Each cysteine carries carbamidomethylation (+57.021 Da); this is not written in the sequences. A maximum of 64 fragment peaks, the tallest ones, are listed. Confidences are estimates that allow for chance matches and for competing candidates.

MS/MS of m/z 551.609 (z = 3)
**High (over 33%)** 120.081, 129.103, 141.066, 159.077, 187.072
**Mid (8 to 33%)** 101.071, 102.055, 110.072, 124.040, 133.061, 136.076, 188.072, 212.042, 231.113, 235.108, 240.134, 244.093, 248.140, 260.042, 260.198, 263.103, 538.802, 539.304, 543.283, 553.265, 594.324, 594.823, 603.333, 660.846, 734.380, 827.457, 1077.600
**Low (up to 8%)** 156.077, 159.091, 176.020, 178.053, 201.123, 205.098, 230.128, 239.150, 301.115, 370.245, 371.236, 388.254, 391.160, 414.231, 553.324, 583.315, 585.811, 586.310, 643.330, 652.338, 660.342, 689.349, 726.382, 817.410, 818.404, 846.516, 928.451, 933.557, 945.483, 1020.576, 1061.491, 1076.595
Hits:
1) GEFDQGSSSEKIQKL (high)
Molecular formula: C70H113N19O27
Explained intensity: 40%
Source protein: Chymotrypsinogen A (P00766)
Position in protein: 69-83
Taxon: Bos taurus
Neutral mass: 1651.805 Da
Specificity: one end was not made by the enzyme
Peaks accounted for: 101.071 [Imm-Q]; 102.055 [Imm-E]; 120.081 [Imm-F]; 159.077 [a2]; 187.072 [b2]; 260.198 [y2]; 301.115 [internal DQG]; 370.245 [y3-H2O]; 388.254 [y3]; 391.160 [internal FDQ]; 538.802 [y10++]; 594.324 [y11-NH3++]; 594.823 [y11-NH3++ isotope]; 660.342 [y12++]; 1076.595 [y10]

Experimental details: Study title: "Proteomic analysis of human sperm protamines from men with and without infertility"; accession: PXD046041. Sample species: Homo sapiens. Experimental condition: material: sperm; extract: acid-extracted protamines, gel bands of protamine 1 and 2. Peptides were generated by digestion with chymotrypsin. Instrument used: Orbitrap Fusion Lumos.